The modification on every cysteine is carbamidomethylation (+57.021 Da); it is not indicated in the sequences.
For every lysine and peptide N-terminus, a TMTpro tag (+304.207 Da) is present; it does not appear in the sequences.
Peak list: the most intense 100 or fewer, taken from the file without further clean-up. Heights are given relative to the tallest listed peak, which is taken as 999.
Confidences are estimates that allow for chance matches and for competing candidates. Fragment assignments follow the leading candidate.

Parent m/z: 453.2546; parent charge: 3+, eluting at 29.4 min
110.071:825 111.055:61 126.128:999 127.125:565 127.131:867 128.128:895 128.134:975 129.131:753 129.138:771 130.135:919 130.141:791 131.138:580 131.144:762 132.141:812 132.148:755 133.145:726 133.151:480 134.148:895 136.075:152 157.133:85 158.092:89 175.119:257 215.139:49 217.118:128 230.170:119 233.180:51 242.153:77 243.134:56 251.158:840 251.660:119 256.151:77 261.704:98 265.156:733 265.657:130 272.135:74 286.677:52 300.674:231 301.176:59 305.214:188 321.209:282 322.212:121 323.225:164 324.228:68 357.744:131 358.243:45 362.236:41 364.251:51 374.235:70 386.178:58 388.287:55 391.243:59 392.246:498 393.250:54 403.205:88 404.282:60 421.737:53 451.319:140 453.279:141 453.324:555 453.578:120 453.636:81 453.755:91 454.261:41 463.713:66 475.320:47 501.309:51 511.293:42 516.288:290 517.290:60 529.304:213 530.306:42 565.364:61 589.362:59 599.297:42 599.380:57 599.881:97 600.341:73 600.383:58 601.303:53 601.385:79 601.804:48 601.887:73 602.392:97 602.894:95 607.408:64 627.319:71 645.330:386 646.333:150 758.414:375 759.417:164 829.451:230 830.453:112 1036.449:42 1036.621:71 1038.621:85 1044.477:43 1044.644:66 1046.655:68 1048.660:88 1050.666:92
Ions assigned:
m/z 175.12: y1 +R
m/z 403.21: y3 +NN
m/z 516.29: y4 +L
m/z 645.33: y5 +Q[+0.9840]
m/z 758.41: y6 +L
m/z 829.45: y7 +A
m/z 392.25: b1 +S
m/z 529.30: b2 +H
m/z 265.16: b2++
m/z 600.34: b3 +A
m/z 300.67: b3++
m/z 421.74: b5++ +LQ[+0.9840]
m/z 158.09: y1-NH3
m/z 272.14: y2-NH3
m/z 386.18: y3-NH3
m/z 511.29: b2-H2O
m/z 256.15: b2-H2O++
m/z 364.25: a1
m/z 501.31: a2
m/z 215.14: int. LQ[+0.9840]-CO
m/z 243.13: int. LQ[+0.9840]
m/z 110.07: H immonium
m/z 305.21: intact tag
m/z 126.13: reporter
m/z 127.13: reporter
m/z 127.13: reporter
m/z 128.13: reporter
m/z 128.13: reporter
m/z 129.13: reporter
m/z 129.14: reporter
m/z 130.14: reporter
m/z 130.14: reporter
m/z 131.14: reporter
m/z 131.14: reporter
m/z 132.14: reporter
m/z 132.15: reporter
m/z 133.15: reporter
m/z 133.15: reporter
m/z 134.15: reporter
m/z 265.66: b2++ iso1
m/z 301.18: b3++ iso1
m/z 393.25: b1 iso1
m/z 517.29: y4 iso1
m/z 530.31: b2 iso1
m/z 646.33: y5 iso1
m/z 759.42: y6 iso1
m/z 830.45: y7 iso1
Peptide: SHALQ[+0.9840]LNNR, probability 99%
Theoretical neutral mass: 1356.7435 Da; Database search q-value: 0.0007; Residues the ladder does not order: none

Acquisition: Material from Homo sapiens was analysed. Cleavage enzyme: trypsin. The peptide ions were fragmented by HCD; the mass spectrometer was Orbitrap Exploris 480.